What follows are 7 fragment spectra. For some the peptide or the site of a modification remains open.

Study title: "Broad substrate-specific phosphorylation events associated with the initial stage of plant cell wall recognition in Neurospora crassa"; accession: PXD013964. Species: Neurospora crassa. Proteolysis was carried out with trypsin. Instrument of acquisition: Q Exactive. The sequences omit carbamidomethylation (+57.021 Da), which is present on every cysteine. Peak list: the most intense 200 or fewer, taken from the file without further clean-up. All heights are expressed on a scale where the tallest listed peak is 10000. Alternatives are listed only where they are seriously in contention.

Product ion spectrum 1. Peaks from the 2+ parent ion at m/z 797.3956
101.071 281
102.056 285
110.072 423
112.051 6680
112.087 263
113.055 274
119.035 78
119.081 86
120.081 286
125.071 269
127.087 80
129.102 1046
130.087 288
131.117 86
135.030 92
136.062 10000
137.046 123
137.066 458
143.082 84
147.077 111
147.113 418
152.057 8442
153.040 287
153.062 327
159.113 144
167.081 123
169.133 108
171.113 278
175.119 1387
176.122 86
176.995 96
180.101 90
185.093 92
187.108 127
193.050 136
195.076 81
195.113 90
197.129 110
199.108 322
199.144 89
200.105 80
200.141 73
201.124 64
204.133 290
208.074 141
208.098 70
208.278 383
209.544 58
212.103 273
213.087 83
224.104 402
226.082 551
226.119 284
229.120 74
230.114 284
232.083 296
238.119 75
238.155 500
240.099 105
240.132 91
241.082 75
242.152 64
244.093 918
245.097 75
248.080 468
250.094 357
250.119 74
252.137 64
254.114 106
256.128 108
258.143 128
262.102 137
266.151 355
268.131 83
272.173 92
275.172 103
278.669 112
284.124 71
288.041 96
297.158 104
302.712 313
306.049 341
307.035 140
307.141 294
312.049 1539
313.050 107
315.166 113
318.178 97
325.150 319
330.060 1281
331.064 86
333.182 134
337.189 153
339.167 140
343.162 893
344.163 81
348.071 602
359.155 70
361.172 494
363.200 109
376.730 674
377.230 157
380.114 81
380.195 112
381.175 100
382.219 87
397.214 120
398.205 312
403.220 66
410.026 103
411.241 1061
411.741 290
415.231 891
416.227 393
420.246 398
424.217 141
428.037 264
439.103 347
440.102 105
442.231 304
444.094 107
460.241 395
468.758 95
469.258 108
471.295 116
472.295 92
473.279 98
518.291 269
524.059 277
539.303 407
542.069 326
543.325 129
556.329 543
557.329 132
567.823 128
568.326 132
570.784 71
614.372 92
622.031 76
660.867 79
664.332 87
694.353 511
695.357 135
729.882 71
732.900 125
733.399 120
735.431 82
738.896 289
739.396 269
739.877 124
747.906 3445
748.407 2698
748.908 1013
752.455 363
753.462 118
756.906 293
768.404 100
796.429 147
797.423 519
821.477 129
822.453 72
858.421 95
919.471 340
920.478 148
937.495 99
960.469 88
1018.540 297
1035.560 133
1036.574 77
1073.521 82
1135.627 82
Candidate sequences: no peptide assigned

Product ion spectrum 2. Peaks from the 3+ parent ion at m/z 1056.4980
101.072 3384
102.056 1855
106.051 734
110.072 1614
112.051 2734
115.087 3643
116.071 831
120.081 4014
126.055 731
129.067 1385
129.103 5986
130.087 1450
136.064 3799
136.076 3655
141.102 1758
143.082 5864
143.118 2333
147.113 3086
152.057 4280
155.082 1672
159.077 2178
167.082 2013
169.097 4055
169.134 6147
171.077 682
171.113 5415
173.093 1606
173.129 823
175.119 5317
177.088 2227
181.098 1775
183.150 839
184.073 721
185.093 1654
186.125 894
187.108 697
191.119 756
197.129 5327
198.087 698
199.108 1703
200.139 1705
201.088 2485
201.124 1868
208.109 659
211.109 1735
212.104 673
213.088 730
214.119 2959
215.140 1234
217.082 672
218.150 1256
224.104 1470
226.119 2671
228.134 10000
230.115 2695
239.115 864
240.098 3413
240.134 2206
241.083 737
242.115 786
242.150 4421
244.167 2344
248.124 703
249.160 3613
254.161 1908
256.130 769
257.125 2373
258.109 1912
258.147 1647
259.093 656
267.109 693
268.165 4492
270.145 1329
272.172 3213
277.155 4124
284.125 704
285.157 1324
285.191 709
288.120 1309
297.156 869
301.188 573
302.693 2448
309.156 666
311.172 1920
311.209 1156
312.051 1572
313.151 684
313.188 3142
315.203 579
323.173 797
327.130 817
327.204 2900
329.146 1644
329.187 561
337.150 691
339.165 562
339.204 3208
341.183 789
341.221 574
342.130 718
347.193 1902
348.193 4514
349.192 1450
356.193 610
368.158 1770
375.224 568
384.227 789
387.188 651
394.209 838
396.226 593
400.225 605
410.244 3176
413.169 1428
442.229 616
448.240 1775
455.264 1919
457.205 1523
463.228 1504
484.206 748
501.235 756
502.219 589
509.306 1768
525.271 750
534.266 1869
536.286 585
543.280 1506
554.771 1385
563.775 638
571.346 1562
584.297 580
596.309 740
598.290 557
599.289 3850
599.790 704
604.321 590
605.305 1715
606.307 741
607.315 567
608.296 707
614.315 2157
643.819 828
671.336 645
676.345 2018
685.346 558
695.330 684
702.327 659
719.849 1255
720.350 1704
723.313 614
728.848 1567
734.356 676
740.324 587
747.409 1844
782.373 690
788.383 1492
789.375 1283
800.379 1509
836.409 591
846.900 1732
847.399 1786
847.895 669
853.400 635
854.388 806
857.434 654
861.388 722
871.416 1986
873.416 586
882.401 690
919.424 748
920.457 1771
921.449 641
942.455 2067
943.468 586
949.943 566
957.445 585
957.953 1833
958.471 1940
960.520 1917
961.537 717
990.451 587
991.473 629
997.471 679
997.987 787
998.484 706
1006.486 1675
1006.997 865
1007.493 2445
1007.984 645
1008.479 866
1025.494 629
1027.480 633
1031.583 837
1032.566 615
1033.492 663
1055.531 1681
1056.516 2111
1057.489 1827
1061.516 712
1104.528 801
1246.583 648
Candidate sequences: {"INVSEAGEAATT[Phospho]AATSVAEQQSSQPVAAAVAAS": "doubtful", "INVSEAGEAATTAATS[Phospho]VAEQQSSQPVAAAVAAS": "doubtful", "INVSEAGEAAT[Phospho]TAATSVAEQQSSQPVAAAVAAS": "doubtful", "INVSEAGEAATTAATSVAEQQSS[Phospho]QPVAAAVAAS": "doubtful"}
Too few site-determining ions to place the modification firmly.
Assigned peaks, assuming the first:
106.051 → y1
177.088 → y2
248.124 → y3
347.193 → y4
228.134 → b2
327.204 → b3
543.280 → b5
614.315 → b6
671.336 → b7
800.379 → b8
871.416 → b9
942.455 → b10
159.077 → y2-18
230.115 → y3-18
211.109 → b2-17
396.226 → b4-18
525.271 → b5-18
596.309 → b6-18
782.373 → b8-18
853.400 → b9-18
854.388 → b9-17
1025.494 → b11-18
200.139 → a2
101.072 → imm Q
102.056 → imm E

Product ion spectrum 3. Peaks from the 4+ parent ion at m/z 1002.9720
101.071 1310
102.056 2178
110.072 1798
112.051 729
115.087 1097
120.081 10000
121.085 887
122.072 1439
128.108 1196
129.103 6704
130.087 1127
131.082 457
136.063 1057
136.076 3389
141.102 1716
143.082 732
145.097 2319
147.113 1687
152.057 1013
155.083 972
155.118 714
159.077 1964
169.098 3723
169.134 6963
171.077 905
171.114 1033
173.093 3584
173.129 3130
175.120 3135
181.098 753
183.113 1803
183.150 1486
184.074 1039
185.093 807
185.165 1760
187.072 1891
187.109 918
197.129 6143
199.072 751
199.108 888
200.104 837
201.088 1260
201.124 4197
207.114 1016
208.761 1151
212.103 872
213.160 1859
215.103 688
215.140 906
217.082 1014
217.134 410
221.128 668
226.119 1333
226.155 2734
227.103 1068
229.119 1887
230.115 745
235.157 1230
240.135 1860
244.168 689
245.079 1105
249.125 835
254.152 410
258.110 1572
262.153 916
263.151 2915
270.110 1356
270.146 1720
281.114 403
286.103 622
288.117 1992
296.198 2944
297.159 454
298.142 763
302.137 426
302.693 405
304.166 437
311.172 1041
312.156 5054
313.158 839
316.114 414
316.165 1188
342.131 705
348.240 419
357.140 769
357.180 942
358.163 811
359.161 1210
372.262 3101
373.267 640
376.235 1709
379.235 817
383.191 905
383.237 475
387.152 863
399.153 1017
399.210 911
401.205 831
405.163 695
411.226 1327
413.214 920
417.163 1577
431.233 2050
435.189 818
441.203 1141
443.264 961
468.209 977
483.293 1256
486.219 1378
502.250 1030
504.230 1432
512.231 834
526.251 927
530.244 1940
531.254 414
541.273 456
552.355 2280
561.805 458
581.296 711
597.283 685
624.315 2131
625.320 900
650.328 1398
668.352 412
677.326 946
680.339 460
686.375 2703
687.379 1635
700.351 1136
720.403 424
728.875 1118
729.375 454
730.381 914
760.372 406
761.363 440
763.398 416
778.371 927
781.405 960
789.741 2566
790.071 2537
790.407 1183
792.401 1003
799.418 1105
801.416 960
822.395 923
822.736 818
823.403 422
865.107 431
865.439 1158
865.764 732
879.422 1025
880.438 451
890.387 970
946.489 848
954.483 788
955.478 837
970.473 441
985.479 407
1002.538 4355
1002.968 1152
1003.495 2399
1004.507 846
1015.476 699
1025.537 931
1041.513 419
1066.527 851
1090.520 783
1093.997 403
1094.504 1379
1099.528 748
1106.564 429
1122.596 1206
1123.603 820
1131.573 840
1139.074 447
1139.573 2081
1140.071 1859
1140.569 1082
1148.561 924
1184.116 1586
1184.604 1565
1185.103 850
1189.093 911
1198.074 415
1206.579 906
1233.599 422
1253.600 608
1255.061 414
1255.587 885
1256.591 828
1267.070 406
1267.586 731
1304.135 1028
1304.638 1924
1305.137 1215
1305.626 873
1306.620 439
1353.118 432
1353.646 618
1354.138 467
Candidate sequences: {"VTSSEPVVFTGEAPVDVDATSFFFKDEEEAQPT[Phospho]PKK": "fairly confident"}
Assigned peaks:
147.113 → y1
372.262 → y3
650.328 → y5
1255.061 → y21^2
1353.118 → y23^2
201.124 → b2
504.230 → b5
700.351 → b7
799.418 → b8
946.489 → b9
1233.599 → b12
1304.638 → b13
129.103 → y1-18
130.087 → y1-17
552.355 → y5-98
760.372 → y6-18
761.363 → y6-17
1253.600 → y11-98
955.478 → y16-98^2
1041.513 → y18-98^2
1148.561 → y20-98^2
1304.135 → y23-98^2
183.113 → b2-18
270.146 → b3-18
357.180 → b4-18
486.219 → b5-18
781.405 → b8-18
173.129 → a2
1002.968 → precursor^4
258.110 → internal GEA
270.110 → internal TGE-18
288.117 → internal TGE
296.198 → internal PVV
298.142 → internal EAP
312.156 → internal PVD
383.191 → internal APVD
405.163 → internal TSSE
411.226 → internal PVDV
435.189 → internal FTGE
443.264 → internal PVVF
526.251 → internal PVDVD
101.071 → imm Q
102.056 → imm E
120.081 → imm F
121.085 → imm F+i
313.158 → internal PVD+i
373.267 → y3+i

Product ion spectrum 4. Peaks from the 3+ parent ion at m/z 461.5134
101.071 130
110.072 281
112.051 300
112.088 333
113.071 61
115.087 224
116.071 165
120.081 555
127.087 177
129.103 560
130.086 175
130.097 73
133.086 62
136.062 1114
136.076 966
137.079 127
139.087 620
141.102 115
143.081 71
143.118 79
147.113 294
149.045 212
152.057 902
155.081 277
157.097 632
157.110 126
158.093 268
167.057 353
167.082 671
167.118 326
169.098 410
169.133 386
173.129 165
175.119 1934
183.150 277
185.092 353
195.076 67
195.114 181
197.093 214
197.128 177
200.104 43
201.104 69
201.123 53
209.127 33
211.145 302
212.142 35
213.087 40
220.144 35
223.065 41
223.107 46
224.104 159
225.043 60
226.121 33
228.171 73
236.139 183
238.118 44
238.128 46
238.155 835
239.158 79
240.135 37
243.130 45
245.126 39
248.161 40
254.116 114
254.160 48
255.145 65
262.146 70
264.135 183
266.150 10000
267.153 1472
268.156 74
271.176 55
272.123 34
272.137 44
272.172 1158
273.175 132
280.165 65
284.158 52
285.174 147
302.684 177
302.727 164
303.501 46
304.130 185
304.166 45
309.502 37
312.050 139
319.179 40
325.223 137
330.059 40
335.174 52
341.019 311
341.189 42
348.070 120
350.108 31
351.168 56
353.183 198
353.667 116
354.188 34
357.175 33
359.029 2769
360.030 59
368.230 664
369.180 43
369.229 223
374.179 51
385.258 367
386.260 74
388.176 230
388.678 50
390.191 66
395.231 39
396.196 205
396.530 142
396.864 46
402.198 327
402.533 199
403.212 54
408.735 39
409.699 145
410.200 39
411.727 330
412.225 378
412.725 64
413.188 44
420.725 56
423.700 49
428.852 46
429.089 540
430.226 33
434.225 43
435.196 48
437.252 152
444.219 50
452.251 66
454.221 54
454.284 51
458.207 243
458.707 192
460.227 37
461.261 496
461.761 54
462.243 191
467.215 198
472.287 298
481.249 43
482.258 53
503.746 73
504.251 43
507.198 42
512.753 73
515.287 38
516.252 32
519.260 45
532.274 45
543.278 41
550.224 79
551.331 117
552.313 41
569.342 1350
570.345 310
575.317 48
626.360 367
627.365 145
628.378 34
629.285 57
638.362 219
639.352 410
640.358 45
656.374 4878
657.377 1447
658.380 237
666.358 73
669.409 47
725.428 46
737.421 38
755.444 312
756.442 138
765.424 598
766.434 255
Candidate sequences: no confident match

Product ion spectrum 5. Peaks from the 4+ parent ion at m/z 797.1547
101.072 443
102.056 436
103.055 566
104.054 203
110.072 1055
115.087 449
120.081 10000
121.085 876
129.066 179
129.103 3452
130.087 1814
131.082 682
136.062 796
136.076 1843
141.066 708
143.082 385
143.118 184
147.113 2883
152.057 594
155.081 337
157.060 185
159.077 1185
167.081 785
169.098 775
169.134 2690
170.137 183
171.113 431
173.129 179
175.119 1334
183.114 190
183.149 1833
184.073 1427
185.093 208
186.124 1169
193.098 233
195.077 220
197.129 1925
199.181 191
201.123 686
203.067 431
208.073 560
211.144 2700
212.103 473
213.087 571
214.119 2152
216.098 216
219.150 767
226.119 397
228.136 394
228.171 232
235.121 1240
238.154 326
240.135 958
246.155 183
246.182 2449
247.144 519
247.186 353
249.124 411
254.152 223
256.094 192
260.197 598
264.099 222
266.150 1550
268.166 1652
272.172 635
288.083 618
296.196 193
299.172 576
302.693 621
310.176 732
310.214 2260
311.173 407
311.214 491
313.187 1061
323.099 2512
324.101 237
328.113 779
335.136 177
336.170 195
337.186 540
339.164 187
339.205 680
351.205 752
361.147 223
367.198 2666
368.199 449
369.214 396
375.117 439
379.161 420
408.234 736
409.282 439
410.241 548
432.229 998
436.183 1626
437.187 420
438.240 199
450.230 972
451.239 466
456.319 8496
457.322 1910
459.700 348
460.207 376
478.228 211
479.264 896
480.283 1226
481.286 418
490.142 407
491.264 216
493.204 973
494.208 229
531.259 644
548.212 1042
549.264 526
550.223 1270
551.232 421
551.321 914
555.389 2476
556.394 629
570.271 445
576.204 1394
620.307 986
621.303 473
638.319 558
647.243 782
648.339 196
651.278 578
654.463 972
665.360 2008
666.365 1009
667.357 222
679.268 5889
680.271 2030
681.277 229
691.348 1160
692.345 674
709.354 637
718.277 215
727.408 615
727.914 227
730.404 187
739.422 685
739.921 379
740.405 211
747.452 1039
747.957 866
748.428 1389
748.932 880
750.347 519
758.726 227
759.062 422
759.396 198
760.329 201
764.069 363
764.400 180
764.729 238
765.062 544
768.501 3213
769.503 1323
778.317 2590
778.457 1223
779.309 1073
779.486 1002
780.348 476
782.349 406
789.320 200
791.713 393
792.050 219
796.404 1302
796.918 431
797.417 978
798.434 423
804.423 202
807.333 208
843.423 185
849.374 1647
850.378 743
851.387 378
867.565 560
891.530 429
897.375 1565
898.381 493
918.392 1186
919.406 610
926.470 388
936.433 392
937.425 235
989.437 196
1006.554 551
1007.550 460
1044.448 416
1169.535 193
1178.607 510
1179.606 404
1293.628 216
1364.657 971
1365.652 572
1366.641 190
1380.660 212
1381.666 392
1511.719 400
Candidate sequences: unknown

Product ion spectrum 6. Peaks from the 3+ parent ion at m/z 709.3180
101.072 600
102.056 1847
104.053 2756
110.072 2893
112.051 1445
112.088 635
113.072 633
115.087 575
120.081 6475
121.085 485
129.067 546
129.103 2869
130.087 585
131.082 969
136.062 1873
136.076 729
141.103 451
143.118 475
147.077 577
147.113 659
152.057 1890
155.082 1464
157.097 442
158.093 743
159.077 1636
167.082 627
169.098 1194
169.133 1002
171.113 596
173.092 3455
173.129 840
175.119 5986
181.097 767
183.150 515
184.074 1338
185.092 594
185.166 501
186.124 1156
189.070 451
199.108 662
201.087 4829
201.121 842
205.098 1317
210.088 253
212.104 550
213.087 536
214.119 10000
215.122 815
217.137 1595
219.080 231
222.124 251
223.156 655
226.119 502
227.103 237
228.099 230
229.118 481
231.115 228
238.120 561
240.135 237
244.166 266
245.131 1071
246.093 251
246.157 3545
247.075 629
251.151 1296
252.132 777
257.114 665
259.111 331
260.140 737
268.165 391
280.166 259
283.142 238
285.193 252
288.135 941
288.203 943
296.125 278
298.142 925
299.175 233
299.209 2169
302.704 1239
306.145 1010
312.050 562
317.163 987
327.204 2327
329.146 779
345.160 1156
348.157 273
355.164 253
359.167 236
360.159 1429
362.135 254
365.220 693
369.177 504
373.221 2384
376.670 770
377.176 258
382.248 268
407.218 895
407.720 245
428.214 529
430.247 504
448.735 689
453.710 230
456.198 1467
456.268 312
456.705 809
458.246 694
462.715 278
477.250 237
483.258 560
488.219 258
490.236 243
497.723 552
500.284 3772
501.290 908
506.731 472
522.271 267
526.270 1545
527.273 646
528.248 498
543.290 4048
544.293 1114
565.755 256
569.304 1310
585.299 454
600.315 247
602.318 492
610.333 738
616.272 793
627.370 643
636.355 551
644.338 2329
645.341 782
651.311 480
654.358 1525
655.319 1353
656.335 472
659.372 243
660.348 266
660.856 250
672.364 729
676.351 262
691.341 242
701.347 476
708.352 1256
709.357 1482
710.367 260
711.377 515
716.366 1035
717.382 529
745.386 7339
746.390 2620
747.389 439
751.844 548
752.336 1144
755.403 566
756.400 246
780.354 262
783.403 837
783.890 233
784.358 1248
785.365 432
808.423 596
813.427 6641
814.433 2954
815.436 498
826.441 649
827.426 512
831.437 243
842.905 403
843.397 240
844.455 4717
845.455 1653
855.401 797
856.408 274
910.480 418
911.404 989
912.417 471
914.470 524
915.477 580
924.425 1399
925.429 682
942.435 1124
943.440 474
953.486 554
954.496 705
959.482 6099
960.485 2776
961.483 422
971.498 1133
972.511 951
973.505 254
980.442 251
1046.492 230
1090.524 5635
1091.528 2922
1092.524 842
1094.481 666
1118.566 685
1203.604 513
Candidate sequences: unassigned

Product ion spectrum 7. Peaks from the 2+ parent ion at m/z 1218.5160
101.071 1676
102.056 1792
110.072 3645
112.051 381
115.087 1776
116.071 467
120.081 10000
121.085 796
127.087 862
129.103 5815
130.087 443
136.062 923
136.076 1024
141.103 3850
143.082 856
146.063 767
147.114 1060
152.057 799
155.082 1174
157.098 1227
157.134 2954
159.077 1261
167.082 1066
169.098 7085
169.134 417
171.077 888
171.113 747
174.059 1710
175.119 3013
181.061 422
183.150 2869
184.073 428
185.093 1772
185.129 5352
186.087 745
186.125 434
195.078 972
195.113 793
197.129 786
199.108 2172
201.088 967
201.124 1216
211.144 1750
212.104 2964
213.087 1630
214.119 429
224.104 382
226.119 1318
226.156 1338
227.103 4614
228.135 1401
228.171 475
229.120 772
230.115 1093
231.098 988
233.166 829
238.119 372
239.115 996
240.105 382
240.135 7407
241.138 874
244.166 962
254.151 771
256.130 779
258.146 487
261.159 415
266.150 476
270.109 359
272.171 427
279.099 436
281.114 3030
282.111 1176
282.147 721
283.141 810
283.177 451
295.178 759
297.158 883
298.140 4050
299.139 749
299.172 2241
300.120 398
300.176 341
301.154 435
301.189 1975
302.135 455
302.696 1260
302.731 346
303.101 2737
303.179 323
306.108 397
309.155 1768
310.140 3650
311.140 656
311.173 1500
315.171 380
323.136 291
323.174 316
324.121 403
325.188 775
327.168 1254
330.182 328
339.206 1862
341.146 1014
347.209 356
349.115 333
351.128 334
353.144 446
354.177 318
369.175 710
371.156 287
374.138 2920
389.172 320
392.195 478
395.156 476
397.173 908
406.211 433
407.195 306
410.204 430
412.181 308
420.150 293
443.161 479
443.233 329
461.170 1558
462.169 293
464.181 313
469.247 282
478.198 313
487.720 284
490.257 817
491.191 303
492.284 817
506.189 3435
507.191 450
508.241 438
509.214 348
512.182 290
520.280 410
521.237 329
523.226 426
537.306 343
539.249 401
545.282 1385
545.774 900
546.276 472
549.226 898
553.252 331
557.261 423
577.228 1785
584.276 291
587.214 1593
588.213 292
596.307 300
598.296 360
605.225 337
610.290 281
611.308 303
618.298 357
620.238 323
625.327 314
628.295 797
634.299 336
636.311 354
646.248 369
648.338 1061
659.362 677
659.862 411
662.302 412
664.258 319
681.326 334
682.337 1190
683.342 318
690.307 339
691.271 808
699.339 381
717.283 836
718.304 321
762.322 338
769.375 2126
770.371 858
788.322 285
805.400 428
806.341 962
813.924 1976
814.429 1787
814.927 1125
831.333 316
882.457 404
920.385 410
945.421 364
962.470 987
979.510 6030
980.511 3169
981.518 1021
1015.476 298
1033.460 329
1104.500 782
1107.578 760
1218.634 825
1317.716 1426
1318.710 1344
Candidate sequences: unidentified